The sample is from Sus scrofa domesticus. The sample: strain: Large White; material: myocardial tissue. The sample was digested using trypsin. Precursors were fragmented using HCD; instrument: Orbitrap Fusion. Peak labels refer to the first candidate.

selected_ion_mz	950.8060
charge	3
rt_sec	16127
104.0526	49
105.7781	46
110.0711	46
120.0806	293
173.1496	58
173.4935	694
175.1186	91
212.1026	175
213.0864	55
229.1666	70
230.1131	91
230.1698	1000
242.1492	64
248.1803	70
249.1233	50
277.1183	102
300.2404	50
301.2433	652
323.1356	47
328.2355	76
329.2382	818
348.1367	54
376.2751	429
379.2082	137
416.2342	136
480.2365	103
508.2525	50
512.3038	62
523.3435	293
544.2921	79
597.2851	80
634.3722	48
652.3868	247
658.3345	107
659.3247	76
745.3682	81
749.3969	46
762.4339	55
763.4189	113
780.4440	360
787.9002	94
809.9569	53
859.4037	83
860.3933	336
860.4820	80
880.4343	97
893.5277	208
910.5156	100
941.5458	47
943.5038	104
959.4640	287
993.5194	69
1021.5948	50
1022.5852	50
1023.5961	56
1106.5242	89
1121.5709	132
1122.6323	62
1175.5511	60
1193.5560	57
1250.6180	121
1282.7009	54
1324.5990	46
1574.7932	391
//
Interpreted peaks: y1 (376.2751) | y2 (523.3435) | y3 (652.3868) | y4 (780.4440) | y5 (893.5277) | y6 (1021.5948) | y7 (1122.6323) | b2 (416.2342) | b4 (544.2921) | b5 (658.3345) | b6 (745.3682) | b7 (860.3933) | b8 (959.4640) | b9 (1106.5242) | b10 (1193.5560) | b11 (1324.5990) | y3-H2O (634.3722) | y4-H2O (762.4339) | y4-NH3 (763.4189) | b10-H2O (1175.5511) | immonium M (104.0526) | immonium F (120.0806) | whole tag (230.1698)
Suggested sequence: [TMT6plex]-ADGANSN[Deamidated]VFSMFEQTQIQEFK[TMT6plex]
Confidence: 98%
Close rivals: -
Modifications: a TMT 6/10/11-plex tag on the N-terminus, deamidation on N7 and a TMT 6/10/11-plex tag on K21 | Chemical formula: C120[13C]8H194N28[15N]2O41S | Calculated mass: 2849.3948 Da | Error: +0.5 ppm | Explained intensity: 45% | Cleavages seen: 16 of 20 | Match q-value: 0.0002 | Order not fixed by the main ion series: A1-D2, G3-A4, F12-Q14